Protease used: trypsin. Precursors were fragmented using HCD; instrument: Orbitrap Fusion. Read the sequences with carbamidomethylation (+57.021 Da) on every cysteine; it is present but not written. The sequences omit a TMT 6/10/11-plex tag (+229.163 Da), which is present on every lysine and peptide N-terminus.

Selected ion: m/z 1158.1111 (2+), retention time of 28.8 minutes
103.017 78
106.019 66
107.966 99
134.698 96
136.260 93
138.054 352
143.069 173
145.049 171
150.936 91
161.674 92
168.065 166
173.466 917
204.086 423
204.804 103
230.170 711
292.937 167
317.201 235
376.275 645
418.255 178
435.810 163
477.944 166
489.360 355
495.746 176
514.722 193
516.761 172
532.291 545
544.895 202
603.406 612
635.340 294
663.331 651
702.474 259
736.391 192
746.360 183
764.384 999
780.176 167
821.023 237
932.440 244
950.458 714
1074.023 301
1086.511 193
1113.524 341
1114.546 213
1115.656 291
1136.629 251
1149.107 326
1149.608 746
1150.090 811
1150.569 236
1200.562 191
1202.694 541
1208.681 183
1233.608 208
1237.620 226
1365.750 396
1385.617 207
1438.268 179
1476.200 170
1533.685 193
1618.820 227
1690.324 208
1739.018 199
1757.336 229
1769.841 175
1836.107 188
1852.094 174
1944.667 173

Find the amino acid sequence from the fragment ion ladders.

The precursor m/z of 1158.1111 at charge 2+ translates to a neutral mass of 2314.208 Da.

Reading from the C-terminal end, the y series starts at water plus a proton (19.018):
y1 376.275: +357.257 = K(+229.16)
y2 489.360: +113.085 = L/I
y3 603.406: +114.046 = N
y4 702.474: +99.068 = V
y(n) 1115.656: +413.182 = a gap, not read here
y(n) 1202.694: +87.038 = S
y(n) 1365.750: +163.056 = Y
Interval from the last y ion to the full peptide (MH+): 949.46 = a gap, not read here

Start at 1.007 (a proton) and follow the b series from the N-terminus:
b1 317.201: +316.194 = S with the terminal +229.16
b2 418.255: +101.054 = T
b3 532.291: +114.036 = N
b4 663.331: +131.040 = M
b5 764.384: +101.053 = T
b6 950.458: +186.074 = W
b7 1113.524: +163.066 = Y
b8 1200.562: +87.038 = S

Result: STNMTWYS[413.182 Da]VNLK, incomplete where a mass is shown. Any L could be I.

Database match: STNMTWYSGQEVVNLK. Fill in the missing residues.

413.182 = GQEV (calculated 413.191)
Total: 2314.203 Da calculated, 2314.208 Da from the precursor.

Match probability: 99%
Peaks accounted for: {"b5": 764.384, "prec-NH3++": 1149.608, "b6": 950.458, "whole tag": 230.170, "b4": 663.331, "y1": 376.275, "y3": 603.406, "b3": 532.291, "y9": 1202.694, "y10": 1365.750, "y2": 489.360, "b7": 1113.524, "prec-H2O++": 1149.107, "a4": 635.340, "y8": 1115.656, "y4": 702.474, "b6-H2O": 932.440, "b1": 317.201, "b10": 1385.617, "b8": 1200.562, "b5-H2O": 746.360, "b2": 418.255}